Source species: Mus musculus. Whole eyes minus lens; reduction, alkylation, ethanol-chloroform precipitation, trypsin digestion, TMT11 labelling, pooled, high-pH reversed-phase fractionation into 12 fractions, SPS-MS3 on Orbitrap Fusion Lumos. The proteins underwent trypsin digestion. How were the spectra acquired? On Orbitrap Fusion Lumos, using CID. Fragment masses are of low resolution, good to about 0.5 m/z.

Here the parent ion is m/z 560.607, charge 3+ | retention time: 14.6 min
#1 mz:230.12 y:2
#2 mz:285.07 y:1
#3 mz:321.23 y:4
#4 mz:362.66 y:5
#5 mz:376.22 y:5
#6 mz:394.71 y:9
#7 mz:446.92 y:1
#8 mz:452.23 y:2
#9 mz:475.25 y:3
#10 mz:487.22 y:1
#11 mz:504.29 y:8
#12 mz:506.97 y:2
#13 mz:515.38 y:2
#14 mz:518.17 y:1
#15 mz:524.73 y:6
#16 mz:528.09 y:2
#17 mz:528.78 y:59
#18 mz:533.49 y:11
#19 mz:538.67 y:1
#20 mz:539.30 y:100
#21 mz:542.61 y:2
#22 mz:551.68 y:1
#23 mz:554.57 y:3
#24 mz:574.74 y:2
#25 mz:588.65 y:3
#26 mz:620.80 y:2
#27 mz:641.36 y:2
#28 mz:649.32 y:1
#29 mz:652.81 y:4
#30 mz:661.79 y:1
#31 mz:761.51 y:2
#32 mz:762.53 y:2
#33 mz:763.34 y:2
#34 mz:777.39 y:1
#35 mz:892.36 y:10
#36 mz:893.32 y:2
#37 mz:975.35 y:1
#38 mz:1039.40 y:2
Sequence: [TMT6plex]-QC[Carbamidomethyl]MQDM[Oxidation]HQK[TMT6plex]
How sure: 99%
PTMs: a TMT 6/10/11-plex tag on the N-terminus, carbamidomethylation on C2, oxidation on M6 and a TMT 6/10/11-plex tag on K9 | Molecular formula: C62[13C]8H116N18[15N]2O21S3 | Calculated monoisotopic mass: 1678.7995 Da | Share of listed intensity explained: 18% | Cleavages seen: 5 of 8 | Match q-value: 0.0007 | Taxon: Mus musculus | Measured neutral mass: 1678.799 Da
Annotated peaks:
y1	376.22
y2	504.29
y3	641.36
y3++	321.23
y4++	394.71
b3	649.32
b5	892.36
b6	1039.40
b7++	588.65
p-H2O+++	554.57
b5 isotope	893.32